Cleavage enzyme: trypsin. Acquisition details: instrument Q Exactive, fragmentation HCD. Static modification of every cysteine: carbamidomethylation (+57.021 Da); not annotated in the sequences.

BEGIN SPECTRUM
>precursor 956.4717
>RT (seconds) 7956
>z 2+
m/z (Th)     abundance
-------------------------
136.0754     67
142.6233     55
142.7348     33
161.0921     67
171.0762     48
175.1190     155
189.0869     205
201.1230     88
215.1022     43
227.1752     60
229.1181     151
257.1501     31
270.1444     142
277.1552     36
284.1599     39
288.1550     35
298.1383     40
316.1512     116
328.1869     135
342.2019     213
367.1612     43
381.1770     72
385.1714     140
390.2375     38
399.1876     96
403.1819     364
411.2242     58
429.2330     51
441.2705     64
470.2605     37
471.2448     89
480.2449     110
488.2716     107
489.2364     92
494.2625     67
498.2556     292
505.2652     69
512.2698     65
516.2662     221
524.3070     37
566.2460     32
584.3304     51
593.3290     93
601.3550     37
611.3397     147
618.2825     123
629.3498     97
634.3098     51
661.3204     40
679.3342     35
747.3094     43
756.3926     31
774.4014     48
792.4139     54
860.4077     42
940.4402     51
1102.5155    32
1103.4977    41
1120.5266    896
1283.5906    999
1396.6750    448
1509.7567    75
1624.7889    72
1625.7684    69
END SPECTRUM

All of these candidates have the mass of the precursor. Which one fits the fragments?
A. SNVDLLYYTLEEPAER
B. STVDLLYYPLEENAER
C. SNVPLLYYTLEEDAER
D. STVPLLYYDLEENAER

Option B: STVDLLYYPLEENAER.

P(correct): 0.99
Fragment matches: y1 = 175.12 | y4 = 489.24 | y5 = 618.28 | y7 = 860.41 | y9 = 1120.53 | y10 = 1283.59 | y11 = 1396.68 | y12 = 1509.76 | y13 = 1624.79 | b2 = 189.09 | b3 = 288.16 | b4 = 403.18 | b5 = 516.27 | b6 = 629.35 | b7 = 792.41 | y8-NH3 = 940.44 | y9-H2O = 1102.52 | y9-NH3 = 1103.50 | b2-H2O = 171.08 | b3-H2O = 270.14 | b4-H2O = 385.17 | b5-H2O = 498.26 | b6-H2O = 611.34 | b7-H2O = 774.40 | a2 = 161.09 | a5 = 488.27 | a6 = 601.36 | TV internal = 201.12 | VD internal = 215.10 | LL internal = 227.18 | DL internal = 229.12 | LY internal = 277.16 | TVD-H2O internal = 298.14 | TVD internal = 316.15 | VDL internal = 328.19 | DLL internal = 342.20 | LLY internal = 390.24 | TVDL internal = 429.23 | VDLL internal = 441.27 | DLLY internal = 505.27 | imm(Y) = 136.08